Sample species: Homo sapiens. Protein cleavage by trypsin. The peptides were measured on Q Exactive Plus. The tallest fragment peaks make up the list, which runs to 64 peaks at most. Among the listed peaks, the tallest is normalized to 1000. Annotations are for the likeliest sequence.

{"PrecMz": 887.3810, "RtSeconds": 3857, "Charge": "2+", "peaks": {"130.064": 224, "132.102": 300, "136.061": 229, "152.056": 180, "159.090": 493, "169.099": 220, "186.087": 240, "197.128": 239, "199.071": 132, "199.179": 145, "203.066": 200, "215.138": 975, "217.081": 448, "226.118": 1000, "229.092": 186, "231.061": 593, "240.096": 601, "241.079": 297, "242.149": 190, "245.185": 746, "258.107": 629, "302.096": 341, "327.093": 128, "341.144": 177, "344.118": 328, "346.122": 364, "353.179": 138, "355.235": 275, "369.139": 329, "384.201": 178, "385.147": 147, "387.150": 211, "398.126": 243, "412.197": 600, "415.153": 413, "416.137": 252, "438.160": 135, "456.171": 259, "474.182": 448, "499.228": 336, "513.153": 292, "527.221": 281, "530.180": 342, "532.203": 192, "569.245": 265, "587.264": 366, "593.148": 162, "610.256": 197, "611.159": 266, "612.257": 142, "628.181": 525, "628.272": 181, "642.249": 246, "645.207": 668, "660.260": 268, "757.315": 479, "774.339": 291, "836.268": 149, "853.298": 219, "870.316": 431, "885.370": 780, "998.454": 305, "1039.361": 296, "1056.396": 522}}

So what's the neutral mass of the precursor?
1772.747 Da, which is the difference m/z − 1.00728 multiplied by 2.

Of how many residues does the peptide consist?
Residues: 15.

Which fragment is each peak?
[(132.102, "y1 +I"), (245.185, "y2 +L"), (231.061, "b2 +DD"), (302.096, "b3 +A"), (416.137, "b4 +N"), (530.180, "b5 +N"), (645.207, "b6 +D"), (870.316, "b8 +PQ"), (1056.396, "b9 +W"), (355.235, "y3-H2O"), (398.126, "b4-H2O"), (513.153, "b5-NH3"), (628.181, "b6-NH3"), (853.298, "b8-NH3"), (1039.361, "b9-NH3"), (203.066, "a2"), (341.144, "int DPQ"), (344.118, "int NND"), (346.122, "int SEE"), (369.139, "int EEQ-H2O"), (387.150, "int EEQ"), (412.197, "int PQW"), (415.153, "int DANN"), (474.182, "int SEEQ"), (499.228, "int PQWS"), (527.221, "int DPQW"), (532.203, "int WSEE"), (628.272, "int PQWSE"), (757.315, "int PQWSEE"), (159.090, "immonium W")]

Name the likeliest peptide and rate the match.
DDANNDPQWSEEQLI (high, 99%)

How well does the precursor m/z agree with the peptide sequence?
A theoretical m/z of 887.3817 puts the error at -0.8 ppm.

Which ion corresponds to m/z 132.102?
m/z 132.102: y1, the last residue (I), charge 1+.

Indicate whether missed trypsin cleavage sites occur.
No site was missed.

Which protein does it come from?
Bifunctional phosphoribosylaminoimidazole carboxylase/phosphoribosylaminoimidazole succinocarboxamide synthetase (PAICS, P22234), residues 132 to 146.